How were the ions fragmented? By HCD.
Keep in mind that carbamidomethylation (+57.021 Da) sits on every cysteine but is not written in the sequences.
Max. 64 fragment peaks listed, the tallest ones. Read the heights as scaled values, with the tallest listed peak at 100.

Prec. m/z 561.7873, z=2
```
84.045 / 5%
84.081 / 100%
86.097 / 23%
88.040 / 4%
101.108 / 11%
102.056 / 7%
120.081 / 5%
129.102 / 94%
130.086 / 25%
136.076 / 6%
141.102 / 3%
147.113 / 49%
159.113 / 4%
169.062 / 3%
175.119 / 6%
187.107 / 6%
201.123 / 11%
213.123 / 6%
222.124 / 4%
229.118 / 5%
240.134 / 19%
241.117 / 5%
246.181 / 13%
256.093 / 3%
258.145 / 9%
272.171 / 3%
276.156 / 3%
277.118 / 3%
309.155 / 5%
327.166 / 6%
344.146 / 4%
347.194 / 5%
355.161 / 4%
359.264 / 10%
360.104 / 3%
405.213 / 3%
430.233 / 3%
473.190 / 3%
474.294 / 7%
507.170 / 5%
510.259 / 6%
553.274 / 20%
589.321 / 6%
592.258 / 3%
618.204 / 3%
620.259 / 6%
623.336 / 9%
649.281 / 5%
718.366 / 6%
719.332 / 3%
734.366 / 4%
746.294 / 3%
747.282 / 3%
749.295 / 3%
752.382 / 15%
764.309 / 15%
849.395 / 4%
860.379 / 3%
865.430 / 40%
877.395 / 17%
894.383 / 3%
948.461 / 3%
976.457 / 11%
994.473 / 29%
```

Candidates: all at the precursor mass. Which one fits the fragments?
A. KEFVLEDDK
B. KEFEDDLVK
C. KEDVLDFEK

B, KEFEDDLVK. Ion types: b and y; matched: 7 for A, 14 for B and 6 for C.

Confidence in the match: secure
Interpreted peaks: imm. K-NH3 84.081, y1-H2O 129.102, y1 147.113, y7 865.430, y8 994.473, y1-NH3 130.086, imm. L/I 86.097, p-NH3^2 553.274, b2-H2O 240.134, b7 877.395, b6 764.309, y2 246.181, int. DL-CO 201.123, b8 976.457, a1 101.108, y3 359.264, b2 258.145, y4 474.294, imm. E 102.056, y6 718.366, y5 589.321, int. DL 229.118, b2-NH3 241.117, int. FEDD 507.170, imm. F 120.081, imm. E-H2O 84.045, b5 649.281, a7 849.395, imm. D 88.040, int. DDL 344.146, b3 405.213, b6-H2O 746.294, b6-NH3 747.282, a8 948.461, int. EF 277.118, int. EDD 360.104, int. EDDL 473.190